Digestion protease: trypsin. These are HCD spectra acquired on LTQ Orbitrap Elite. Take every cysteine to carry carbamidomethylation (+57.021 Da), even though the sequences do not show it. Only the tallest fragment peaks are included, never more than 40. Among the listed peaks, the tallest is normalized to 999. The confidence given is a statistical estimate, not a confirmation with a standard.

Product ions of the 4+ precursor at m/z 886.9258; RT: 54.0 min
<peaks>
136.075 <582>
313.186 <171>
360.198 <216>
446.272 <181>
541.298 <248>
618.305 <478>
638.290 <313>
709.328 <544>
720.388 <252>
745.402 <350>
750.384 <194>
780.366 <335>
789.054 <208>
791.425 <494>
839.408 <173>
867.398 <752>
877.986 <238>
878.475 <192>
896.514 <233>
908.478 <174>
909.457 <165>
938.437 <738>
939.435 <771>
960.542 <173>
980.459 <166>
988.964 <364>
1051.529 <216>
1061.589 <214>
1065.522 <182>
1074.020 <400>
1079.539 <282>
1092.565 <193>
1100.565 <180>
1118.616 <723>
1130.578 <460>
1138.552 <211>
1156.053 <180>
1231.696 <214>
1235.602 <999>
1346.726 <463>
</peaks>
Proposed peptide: VNSM[Oxidation]YQTAQPHVYAVGDVIGYPSLASAAYDQGR
Posterior probability: 90%
Modified residues: oxidation on M4
Monoisotopic mass: 3543.6729 Da
Backbone bonds with an ion: 12 of 32
Stretches of unproven order: V1-D17, I19-G20, Y29-D30, Q31-R33
Explained peaks: y3 360.198 | y5 638.290 | y6 709.328 | y7 780.366 | y8 867.398 | y9 938.437 | y10 1051.529 | y11 1138.552 | y12 1235.602 | y12++ 618.305 | b17++ 939.435 | b18++ 988.964 | b20++ 1074.020 | b18-NH3++ 980.459 | immonium Y 136.075